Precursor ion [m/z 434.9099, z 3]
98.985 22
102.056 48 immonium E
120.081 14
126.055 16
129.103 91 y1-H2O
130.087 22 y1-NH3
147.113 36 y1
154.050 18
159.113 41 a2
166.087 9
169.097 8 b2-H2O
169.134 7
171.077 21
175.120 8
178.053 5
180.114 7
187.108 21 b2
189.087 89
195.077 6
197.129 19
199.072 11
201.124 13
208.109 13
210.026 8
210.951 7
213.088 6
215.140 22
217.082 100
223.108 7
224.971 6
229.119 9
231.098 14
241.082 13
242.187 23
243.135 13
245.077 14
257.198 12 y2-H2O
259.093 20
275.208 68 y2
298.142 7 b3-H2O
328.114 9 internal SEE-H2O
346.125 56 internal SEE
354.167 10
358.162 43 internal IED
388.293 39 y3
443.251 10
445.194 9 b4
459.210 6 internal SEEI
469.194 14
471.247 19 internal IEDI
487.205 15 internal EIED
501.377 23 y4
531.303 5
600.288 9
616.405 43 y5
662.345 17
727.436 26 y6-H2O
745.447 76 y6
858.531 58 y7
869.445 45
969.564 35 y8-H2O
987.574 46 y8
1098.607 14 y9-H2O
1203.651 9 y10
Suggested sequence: VSEEIEDIIKK
Assignment confidence: 0.99
Modified residues: none | Formula: C57H99N13O21 | Theoretical neutral mass: 1301.7078 Da | Explained intensity: 58% | Cleavages seen: 10 of 10 | Protein match: Gamma-glutamylcyclotransferase (GGCT, O75223) | Protein positions: 172-182 | Protein's organism: Homo sapiens | Neutral mass: 1301.708 Da | Order not fixed by the main ion series: none

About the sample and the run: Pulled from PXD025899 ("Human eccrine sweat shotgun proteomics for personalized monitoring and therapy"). Sample species: Homo sapiens. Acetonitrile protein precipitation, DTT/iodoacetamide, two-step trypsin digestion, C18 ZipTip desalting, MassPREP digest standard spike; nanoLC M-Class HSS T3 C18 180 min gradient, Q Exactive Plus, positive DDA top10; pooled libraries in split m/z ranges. The proteins had been digested by trypsin. The instrument used was Q Exactive Plus. These are deconvoluted peaks, so an ion of higher charge, the precursor included, can appear at its 1+ m/z.